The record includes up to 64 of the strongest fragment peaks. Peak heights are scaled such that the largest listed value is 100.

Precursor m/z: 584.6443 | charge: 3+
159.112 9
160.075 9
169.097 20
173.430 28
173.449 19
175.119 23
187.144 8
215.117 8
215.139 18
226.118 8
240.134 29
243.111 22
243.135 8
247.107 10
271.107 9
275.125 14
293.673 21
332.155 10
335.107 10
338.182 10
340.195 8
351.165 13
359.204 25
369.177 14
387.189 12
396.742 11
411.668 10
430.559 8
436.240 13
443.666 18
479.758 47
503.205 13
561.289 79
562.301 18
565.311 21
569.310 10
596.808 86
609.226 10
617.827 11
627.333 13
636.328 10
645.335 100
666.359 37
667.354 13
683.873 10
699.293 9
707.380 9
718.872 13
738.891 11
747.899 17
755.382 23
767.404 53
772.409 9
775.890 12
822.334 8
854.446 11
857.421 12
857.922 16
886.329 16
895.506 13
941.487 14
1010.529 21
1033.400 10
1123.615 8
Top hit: EKEIELDKTTNLYR
ID confidence: very strong, 99%
Could also be: none in contention
Mods: none | Calculated monoisotopic mass: 1750.9101 Da | Precursor mass error: +0.5 ppm | Intensity explained: 25% | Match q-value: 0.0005 | Observed mass: 1750.911 Da
Peak assignments:
  175.119 y1
  338.182 y2
  565.311 y4
  666.359 y5
  767.404 y6
  895.506 y7
  1010.529 y8
  1123.615 y9
  747.899 y12++
  387.189 b3
  857.421 b7
  617.827 y10-H2O++
  738.891 y12-H2O++
  240.134 b2-H2O
  369.177 b3-H2O

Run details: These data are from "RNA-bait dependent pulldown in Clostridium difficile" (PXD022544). Organism: Clostridioides difficile 630. Experimental condition: strain: 630; material: cell lysate; extract: RNA-bait pull-down eluate (streptavidin beads). Proteolytic enzyme: trypsin. These are HCD spectra acquired on Orbitrap Fusion.